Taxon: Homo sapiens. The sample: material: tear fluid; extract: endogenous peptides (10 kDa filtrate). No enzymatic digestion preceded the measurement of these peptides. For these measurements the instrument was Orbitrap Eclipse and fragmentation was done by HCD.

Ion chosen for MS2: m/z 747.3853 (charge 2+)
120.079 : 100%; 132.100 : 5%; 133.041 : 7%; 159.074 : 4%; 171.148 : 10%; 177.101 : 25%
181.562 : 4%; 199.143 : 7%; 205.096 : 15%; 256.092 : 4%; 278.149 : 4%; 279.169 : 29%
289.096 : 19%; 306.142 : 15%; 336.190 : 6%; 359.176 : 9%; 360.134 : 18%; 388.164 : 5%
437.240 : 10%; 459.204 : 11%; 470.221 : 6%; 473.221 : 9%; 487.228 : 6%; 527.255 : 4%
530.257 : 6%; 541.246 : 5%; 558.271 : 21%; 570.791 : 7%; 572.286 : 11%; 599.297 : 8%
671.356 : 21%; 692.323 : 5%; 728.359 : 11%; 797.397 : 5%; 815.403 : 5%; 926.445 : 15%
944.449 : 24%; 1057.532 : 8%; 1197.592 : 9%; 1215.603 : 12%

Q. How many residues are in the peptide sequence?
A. The peptide has 14 residues.

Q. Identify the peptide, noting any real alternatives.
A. VVC(cam)QALGSEITGFL - near certain, 99%

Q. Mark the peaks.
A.
120.079	immonium F
132.100	y1
133.041	immonium C(cam)
159.074	int(TG)
171.148	a2
177.101	int(GF-CO)
199.143	b2
205.096	int(GF)
279.169	y2
289.096	int(C(cam)Q)
306.142	int(TGF)
336.190	y3
359.176	b3
360.134	int(C(cam)QA)
388.164	int(VC(cam)Q)
437.240	y4
459.204	int(VC(cam)QA)
487.228	b4
541.246	b5-NH3
558.271	b5
671.356	b6
797.397	b8-H2O
815.403	b8
926.445	b9-H2O
944.449	b9
1057.532	b10
1197.592	b12-H2O
1215.603	b12

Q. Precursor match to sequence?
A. The deviation from the calculated m/z of 747.3871 is -2.4 ppm.

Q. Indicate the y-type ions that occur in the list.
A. y1, y2, y3 and y4.

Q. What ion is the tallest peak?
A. The peak at m/z 120.079 is the ion immonium F, which here means the immonium ion of phenylalanine.